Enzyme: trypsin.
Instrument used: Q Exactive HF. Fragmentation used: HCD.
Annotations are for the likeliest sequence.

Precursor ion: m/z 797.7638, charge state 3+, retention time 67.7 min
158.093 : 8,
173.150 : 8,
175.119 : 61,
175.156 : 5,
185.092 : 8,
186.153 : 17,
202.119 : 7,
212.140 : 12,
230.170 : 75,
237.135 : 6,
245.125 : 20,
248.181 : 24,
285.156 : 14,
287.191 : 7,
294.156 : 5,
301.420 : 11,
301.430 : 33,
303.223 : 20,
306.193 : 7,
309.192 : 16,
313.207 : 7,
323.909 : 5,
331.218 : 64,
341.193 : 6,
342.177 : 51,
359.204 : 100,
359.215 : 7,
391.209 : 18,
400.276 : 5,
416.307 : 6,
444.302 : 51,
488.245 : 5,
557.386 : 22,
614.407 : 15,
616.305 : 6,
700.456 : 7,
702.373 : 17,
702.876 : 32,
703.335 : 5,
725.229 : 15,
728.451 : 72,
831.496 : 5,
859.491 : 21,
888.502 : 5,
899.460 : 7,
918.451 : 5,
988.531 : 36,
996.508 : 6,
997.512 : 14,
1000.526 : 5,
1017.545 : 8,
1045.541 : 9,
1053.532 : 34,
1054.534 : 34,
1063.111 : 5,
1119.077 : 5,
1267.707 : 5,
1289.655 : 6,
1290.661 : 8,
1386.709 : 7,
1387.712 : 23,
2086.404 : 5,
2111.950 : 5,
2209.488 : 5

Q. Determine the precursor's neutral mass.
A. It is 2390.270 Da, since (m/z − 1.00728) × 3 gives that value.

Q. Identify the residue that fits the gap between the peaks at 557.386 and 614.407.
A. Measured gap 57.021 versus residue mass 57.021: a match to glycine (G).

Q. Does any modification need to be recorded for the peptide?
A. Yes, it carries a TMT 6/10/11-plex tag on the N-terminus.

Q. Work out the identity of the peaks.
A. 158.093 -> y1-NH3; 175.119 -> y1; 185.092 -> internal PS; 230.170 -> intact tag; 245.125 -> y2-NH3; 285.156 -> internal LGN; 303.223 -> a1; 331.218 -> b1; 341.193 -> y3-H2O; 342.177 -> y3-NH3; 359.204 -> y3; 416.307 -> a2; 444.302 -> b2; 488.245 -> y4; 557.386 -> b3; 614.407 -> b4; 616.305 -> y6; 700.456 -> a5; 702.373 -> y14^2+; 703.335 -> y7; 728.451 -> b5; 831.496 -> a6; 859.491 -> b6; 899.460 -> y9; 988.531 -> b7; 996.508 -> y10; 1053.532 -> y11; 1054.534 -> y11 isotope; 1289.655 -> y13-NH3; 1290.661 -> y13-NH3 isotope; 1386.709 -> y14-NH3

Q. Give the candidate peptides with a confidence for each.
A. (+229.16)-TILGNMEPPRGPPVSGAEPSR
Match confidence: very high, 99%
Other candidates: none in contention

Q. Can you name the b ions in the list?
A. b1, b2, b3, b4, b5, b6 and b7.

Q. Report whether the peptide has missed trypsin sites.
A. 1; cleavage was missed after R10.

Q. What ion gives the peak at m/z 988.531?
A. Peak at m/z 988.531, assigned b7: the first 7 residues (TILGNME), charge 1+.